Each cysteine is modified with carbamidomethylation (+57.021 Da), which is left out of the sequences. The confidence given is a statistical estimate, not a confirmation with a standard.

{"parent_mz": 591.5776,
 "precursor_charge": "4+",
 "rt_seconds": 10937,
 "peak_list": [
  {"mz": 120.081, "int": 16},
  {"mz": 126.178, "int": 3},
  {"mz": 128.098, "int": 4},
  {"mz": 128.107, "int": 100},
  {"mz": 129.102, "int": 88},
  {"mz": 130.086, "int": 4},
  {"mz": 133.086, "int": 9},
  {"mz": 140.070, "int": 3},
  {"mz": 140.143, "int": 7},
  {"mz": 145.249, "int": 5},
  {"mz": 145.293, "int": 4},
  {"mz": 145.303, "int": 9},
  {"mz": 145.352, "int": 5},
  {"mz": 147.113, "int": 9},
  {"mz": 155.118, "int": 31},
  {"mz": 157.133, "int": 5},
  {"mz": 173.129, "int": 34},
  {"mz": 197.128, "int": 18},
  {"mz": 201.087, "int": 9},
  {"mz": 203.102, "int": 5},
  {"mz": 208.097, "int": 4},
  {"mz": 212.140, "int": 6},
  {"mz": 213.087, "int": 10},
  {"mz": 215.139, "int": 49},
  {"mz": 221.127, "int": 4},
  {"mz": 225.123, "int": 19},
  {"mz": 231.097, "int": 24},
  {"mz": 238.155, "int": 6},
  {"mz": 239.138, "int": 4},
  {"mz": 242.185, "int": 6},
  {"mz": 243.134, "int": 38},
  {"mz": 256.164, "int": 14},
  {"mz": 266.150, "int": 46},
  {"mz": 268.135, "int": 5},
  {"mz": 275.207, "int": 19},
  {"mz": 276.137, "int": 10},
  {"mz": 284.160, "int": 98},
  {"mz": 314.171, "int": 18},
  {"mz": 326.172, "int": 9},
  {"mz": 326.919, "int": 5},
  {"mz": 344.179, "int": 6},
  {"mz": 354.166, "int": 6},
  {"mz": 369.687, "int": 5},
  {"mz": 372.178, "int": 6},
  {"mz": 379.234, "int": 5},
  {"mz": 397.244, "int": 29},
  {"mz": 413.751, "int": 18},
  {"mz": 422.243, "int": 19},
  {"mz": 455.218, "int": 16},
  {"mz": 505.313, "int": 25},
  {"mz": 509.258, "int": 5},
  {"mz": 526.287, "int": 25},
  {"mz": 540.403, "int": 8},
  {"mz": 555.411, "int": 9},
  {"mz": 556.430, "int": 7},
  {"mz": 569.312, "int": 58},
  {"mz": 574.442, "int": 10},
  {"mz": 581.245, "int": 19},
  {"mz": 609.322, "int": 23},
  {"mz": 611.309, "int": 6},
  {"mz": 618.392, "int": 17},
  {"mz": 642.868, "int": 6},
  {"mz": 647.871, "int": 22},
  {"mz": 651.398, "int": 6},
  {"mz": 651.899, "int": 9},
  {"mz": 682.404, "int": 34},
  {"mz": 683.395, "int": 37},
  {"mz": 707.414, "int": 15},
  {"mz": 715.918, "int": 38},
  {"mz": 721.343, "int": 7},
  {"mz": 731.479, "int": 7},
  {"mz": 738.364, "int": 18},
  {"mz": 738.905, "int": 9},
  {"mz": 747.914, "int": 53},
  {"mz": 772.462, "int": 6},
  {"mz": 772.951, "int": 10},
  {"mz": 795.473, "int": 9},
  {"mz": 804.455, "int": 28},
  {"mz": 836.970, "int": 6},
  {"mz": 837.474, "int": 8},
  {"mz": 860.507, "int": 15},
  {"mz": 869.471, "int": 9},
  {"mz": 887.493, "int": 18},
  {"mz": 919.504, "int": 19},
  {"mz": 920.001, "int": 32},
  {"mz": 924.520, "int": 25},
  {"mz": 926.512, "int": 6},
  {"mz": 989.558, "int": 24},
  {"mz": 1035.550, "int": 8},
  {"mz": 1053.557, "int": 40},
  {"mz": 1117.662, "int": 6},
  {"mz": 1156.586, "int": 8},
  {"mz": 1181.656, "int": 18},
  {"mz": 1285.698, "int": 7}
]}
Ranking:
1. [Acetyl]-LQLETEIEALKEELLFM[Oxidation]KK	favoured, 70%
Observed mass: 2362.281 Da
Assigned peaks: 128.11 [a1], 284.16 [b2], 129.10 [y1-18], 569.31 [y4], 747.91 [y12^2], 215.14 [LE-28 internal], 266.15 [b2-18], 1053.56 [y8], 243.13 [LE internal], 715.92 [y12-64^2], 683.40 [y11^2], 682.40 [y5], 920.00 [y15^2 13C], 397.24 [b3], 804.46 [y13^2], 924.52 [y7], 505.31 [y4-64], 526.29 [b4], 231.10 [ET internal], 609.32 [b5-18], 647.87 [y10^2], 422.24 [y3], 275.21 [y2], 225.12 [LE-18 internal], 919.50 [y15^2], 738.36 [b6-18], 1181.66 [y9], 314.17 [IEA internal], 618.39 [y5-64], 120.08 [F immonium], 256.16 [a2], 213.09 [ET-18 internal], 276.14 [M[Oxidation]K internal], 326.17 [LET-18 internal], 869.47 [b7], 795.47 [y6], 201.09 [EA internal], 147.11 [y1], 651.90 [y11-64^2 13C], 738.91 [y12-18^2], 1035.55 [y8-18], 731.48 [y6-64], 1117.66 [y9-64], 772.46 [y13-64^2], 242.19 [LK internal], 651.40 [y11-64^2], 354.17 [EIE-18 internal], 344.18 [LET internal], 372.18 [EIE internal], 509.26 [b4-17], 203.10 [ET-28 internal], 379.23 [b3-18], 130.09 [y1-17]

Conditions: Source species: Homo sapiens. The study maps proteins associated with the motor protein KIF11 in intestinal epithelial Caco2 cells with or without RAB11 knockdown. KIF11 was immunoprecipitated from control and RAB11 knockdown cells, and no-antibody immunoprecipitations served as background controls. Recorded for this sample: strain: Caco2; material: cell lysate immunoprecipitate; genotype: RAB11 knockdown; treatment: anti-KIF11 immunoprecipitation. The digesting enzyme was trypsin. Note that the data were acquired on Q Exactive HF with HCD fragmentation.